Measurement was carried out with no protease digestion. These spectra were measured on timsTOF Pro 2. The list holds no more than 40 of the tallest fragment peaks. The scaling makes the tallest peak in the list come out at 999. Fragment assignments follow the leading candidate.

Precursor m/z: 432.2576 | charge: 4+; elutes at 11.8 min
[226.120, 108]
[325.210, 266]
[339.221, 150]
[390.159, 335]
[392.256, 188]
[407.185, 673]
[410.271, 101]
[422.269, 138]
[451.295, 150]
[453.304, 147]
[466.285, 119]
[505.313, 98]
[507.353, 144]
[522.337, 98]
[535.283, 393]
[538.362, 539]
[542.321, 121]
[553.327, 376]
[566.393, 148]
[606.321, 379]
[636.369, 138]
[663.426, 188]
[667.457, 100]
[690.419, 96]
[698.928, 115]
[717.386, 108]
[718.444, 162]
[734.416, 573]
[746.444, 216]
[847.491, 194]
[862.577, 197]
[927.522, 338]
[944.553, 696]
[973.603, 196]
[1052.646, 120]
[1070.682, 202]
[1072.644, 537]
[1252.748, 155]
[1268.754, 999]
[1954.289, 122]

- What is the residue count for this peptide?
  Length: 15 residues.

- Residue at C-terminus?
  Y = tyrosine.

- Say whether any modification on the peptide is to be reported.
  No, nothing to report.

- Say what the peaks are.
  226.120 int PQ, 390.159 y3-NH3, 407.185 y3, 410.271 int PIKA, 422.269 int PVKP, 466.285 y12(3+), 535.283 y4, 538.362 int PIKAK, 542.321 y14(3+), 606.321 y5, 636.369 b6-H2O, 690.419 y12-NH3(2+), 698.928 y12(2+), 717.386 y6-NH3, 734.416 y6, 847.491 y7, 927.522 y8-NH3, 944.553 y8, 1072.644 y9, 1268.754 y11

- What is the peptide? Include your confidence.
  - TDIKPVKPIKAKPQY, probability 99%